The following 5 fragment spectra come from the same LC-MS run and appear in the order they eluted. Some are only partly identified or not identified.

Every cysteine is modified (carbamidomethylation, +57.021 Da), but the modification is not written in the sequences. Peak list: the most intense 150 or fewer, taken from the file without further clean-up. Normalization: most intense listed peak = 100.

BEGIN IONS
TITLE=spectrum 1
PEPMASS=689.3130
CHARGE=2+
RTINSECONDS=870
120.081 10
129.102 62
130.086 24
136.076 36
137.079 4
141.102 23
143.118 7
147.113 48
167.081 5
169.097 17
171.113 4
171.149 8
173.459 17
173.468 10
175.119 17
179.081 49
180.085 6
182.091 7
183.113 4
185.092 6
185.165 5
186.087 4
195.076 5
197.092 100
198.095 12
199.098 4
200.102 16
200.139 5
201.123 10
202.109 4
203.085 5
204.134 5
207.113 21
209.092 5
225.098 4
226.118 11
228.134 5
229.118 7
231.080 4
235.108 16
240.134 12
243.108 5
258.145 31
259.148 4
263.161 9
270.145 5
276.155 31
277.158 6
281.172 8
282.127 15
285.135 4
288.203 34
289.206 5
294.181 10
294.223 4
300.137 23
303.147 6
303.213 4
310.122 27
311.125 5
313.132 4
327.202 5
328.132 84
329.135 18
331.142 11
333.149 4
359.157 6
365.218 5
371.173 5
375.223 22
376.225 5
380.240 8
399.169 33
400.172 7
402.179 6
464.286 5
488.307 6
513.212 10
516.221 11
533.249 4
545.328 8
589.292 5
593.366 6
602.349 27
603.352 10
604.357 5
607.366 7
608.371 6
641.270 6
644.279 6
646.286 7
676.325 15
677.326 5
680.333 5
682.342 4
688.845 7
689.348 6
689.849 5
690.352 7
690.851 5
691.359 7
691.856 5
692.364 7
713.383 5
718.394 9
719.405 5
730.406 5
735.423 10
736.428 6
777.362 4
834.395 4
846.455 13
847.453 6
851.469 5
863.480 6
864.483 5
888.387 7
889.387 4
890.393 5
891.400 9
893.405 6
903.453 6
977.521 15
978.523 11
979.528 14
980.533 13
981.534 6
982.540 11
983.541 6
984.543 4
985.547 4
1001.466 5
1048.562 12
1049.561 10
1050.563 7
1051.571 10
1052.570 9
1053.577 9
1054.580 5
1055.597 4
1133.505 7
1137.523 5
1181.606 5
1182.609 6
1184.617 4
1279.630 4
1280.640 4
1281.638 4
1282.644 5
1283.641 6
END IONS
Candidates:
- DKDDNLSGEDIR isolated at M+1 (0.75)
Assignments: 175.119 y1 | 226.118 b2-H2O | 288.203 y2 | 289.206 y2 iso1 | 359.157 b3 | 589.292 y5 | 676.325 y6 | 677.326 y6 iso1 | 903.453 y8 | 1133.505 y10

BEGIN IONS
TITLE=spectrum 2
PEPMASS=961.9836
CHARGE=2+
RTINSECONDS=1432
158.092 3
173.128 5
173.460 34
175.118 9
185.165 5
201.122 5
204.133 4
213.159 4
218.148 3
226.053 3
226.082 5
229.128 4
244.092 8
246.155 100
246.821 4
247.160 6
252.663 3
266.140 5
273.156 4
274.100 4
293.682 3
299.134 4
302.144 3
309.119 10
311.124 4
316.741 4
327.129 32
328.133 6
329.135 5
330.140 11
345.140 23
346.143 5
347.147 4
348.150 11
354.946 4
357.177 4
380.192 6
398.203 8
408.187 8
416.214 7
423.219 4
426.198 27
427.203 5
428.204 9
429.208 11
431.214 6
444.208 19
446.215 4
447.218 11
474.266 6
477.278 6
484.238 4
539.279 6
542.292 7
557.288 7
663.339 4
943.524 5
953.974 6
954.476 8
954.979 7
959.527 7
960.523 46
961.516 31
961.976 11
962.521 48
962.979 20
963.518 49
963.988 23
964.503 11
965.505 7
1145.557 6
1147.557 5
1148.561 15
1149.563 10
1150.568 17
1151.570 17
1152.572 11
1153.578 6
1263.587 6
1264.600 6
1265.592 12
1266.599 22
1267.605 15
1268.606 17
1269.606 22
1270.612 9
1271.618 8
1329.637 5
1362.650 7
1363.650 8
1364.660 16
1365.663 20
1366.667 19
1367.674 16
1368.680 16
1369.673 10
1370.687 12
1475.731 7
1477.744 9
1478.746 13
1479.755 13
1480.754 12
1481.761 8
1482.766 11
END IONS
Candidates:
- ENTVIVDGM(ox)GEKSAIDAR isolated at M+2 (0.90)
Modifications: oxidation on M9
Formula: C78H133N23O31S
Assignments: 158.092 y1-NH3 | 175.118 y1 | 226.082 b2-H2O | 229.128 y2-NH3 | 244.092 b2 | 246.155 y2 | 247.160 y2 iso1 | 327.129 b3-H2O | 328.133 b3-H2O iso1 | 345.140 b3 | 346.143 b3 iso1 | 416.214 a4 | 426.198 b4-H2O | 427.203 b4-H2O iso1 | 444.208 b4 | 474.266 y4 | 539.279 b5-H2O | 557.288 b5 | 1265.592 y12 | 1266.599 y12 iso1 | 1267.605 y12 iso2 | 1268.606 y12 iso3 | 1364.660 y13 | 1365.663 y13 iso1 | 1366.667 y13 iso2 | 1367.674 y13 iso3 | 1477.744 y14 | 1478.746 y14 iso1 | 1479.755 y14 iso2 | 1480.754 y14 iso3

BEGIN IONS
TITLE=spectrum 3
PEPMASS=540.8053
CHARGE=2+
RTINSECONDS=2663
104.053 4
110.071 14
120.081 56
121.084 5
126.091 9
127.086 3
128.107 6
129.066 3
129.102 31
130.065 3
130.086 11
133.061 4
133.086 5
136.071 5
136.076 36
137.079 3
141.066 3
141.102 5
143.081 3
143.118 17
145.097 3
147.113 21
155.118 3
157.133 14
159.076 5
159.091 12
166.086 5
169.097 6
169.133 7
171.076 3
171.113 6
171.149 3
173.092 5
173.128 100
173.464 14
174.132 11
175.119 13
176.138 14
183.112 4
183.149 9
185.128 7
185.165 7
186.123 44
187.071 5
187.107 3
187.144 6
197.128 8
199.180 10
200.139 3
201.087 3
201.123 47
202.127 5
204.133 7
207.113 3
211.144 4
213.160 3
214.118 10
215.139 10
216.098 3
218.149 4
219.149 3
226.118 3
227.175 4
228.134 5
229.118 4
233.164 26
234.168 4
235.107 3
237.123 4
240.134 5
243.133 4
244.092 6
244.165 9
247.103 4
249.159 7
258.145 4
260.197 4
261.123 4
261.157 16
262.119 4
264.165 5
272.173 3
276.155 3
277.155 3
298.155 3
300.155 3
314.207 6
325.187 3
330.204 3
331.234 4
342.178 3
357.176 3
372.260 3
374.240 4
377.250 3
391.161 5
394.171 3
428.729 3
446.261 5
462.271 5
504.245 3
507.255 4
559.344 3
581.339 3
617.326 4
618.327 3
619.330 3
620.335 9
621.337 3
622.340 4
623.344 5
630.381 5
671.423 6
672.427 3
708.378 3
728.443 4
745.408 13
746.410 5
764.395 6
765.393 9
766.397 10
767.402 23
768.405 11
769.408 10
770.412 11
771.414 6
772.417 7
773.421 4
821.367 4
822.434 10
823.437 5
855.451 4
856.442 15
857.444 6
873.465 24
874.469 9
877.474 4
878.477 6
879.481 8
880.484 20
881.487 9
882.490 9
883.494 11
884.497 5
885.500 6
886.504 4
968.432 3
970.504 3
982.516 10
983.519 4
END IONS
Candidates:
- SLIFNELNK isolated at M+3 (0.99)
Modifications: none
Formula: C49H80N12O15
Assignments: 120.081 Imm-F | 121.084 Imm-F iso1 | 129.102 y1-H2O | 130.086 y1-NH3 | 147.113 y1 | 173.128 a2 | 174.132 a2 iso1 | 183.112 b2-H2O | 201.123 b2 | 202.127 b2 iso1 | 261.157 y2 | 314.207 b3 | 357.176 internal NEL | 374.240 y3 | 391.161 internal FNE | 504.245 internal IFNE | 617.326 y5 | 618.327 y5 iso1 | 619.330 y5 iso2 | 620.335 y5 iso3 | 764.395 y6 | 765.393 y6 iso1 | 766.397 y6 iso2 | 767.402 y6 iso3 | 877.474 y7 | 878.477 y7 iso1 | 879.481 y7 iso2 | 880.484 y7 iso3

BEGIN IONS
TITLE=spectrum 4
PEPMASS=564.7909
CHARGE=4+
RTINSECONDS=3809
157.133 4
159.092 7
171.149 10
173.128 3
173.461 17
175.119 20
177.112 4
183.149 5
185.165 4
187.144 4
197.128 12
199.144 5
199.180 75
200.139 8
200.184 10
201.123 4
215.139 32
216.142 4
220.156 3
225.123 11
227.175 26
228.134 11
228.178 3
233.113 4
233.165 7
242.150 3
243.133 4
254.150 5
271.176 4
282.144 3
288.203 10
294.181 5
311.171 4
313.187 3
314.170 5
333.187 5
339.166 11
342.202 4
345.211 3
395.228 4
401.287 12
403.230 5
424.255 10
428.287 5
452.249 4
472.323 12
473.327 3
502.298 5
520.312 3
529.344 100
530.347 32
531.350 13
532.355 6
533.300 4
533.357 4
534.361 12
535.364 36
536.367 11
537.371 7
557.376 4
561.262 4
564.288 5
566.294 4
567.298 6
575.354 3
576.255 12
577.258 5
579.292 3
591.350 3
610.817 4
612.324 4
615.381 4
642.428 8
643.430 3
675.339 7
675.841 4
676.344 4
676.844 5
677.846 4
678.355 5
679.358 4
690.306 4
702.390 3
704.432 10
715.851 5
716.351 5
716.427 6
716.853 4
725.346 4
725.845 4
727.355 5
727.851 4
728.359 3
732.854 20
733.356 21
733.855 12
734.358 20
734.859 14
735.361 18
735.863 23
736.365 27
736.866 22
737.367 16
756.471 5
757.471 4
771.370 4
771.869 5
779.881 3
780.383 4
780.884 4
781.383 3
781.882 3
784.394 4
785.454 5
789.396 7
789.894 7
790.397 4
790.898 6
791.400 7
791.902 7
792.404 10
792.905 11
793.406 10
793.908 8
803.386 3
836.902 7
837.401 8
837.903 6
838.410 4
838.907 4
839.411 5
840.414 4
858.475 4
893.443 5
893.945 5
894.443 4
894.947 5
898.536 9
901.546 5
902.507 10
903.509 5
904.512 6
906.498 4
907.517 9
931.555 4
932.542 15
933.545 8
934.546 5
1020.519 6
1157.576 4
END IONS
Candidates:
- ELGGILNQCIHNGFGLHTFK isolated at M+1 (0.90)
Modifications: only the fixed ones
Formula: C101H155N29O28S
Assignments: 215.139 a2 | 216.142 a2 iso1 | 225.123 b2-H2O | 243.133 b2 | 282.144 b3-H2O | 294.181 y2 | 339.166 b4-H2O | 395.228 y3 | 452.249 b5-H2O | 579.292 y10++ | 675.339 b12++ | 675.841 b12++ iso1 | 676.344 b12++ iso2 | 676.844 b12++ iso3 | 702.390 y6 | 715.851 y12++ | 716.351 y12++ iso1 | 716.853 y12++ iso2 | 771.370 y13-NH3++ | 771.869 y13-NH3++ iso1 | 779.881 y13++ | 780.383 y13++ iso1 | 780.884 y13++ iso2 | 781.383 y13++ iso3 | 836.902 y14++ | 837.401 y14++ iso1 | 837.903 y14++ iso2 | 838.410 y14++ iso3 | 893.443 y15++ | 893.945 y15++ iso1 | 894.443 y15++ iso2 | 894.947 y15++ iso3 | 1020.519 y9 | 1157.576 y10

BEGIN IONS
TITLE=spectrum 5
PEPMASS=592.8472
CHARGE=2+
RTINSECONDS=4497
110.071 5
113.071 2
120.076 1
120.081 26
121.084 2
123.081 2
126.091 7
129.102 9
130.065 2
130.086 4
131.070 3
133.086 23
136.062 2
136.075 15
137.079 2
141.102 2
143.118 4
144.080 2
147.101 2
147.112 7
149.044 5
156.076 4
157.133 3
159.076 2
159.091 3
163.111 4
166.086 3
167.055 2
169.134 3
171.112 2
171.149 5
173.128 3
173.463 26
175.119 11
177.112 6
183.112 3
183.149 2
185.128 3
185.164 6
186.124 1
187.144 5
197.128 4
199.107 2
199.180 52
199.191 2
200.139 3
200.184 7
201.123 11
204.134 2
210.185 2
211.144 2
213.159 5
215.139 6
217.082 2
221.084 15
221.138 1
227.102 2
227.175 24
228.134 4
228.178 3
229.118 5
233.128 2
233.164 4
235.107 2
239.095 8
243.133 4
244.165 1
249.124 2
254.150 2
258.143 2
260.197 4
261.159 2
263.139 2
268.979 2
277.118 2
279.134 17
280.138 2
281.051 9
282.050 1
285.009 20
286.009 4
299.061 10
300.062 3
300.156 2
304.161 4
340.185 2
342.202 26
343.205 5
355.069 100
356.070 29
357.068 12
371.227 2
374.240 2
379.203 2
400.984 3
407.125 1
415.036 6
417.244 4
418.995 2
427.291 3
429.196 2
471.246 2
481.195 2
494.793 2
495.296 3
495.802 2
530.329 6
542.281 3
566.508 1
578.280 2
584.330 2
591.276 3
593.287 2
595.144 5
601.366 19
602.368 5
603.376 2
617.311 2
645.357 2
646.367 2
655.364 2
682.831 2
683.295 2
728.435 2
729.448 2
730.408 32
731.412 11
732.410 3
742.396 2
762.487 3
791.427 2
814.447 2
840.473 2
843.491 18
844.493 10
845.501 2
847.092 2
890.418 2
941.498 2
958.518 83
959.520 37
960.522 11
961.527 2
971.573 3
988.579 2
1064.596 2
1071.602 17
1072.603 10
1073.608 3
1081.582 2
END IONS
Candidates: no reliable match

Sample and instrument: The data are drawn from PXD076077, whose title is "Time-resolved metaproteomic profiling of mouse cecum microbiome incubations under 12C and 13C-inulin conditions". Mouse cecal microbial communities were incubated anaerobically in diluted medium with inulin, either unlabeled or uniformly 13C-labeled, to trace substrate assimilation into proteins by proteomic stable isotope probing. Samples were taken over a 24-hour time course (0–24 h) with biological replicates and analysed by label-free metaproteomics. The enzyme used for digestion was trypsin. The instrument was Orbitrap Fusion, and the fragmentation method was HCD.